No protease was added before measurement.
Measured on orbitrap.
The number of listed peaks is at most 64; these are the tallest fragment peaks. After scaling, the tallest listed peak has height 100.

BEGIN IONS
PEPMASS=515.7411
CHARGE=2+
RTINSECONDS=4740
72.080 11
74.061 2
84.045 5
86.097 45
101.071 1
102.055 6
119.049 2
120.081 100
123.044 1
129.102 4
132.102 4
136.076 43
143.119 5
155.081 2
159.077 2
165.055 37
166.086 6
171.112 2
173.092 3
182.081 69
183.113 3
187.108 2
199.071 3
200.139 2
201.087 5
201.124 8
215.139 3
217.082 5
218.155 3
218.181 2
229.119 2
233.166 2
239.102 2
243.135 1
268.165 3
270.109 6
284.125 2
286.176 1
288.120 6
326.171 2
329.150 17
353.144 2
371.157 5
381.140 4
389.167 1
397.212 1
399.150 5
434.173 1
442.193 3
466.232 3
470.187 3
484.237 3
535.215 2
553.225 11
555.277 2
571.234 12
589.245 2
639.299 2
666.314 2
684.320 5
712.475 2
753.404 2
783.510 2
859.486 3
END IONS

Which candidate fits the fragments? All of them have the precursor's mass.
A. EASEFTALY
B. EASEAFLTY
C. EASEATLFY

C, sequence EASEATLFY. Ion matches (b and y): 3 for A, 3 for B and 5 for C.

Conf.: confident
Ions assigned:
imm(T) 74.061
imm(E-H2O) 84.045
imm(L/I) 86.097
a1 102.055
imm(F) 120.081
imm(Y) 136.076
int. AS 159.077
a2 173.092
y1 182.081
int. SE-H2O 199.071
b2 201.087
int. TL 215.139
int. SE 217.082
int. ATL-H2O 268.165
b3-H2O 270.109
int. ATL 286.176
b3 288.120
y2 329.150
int. SEAT 389.167
b4-H2O 399.150
b5-H2O 470.187
b6-H2O 571.234
b6 589.245
b7-H2O 684.320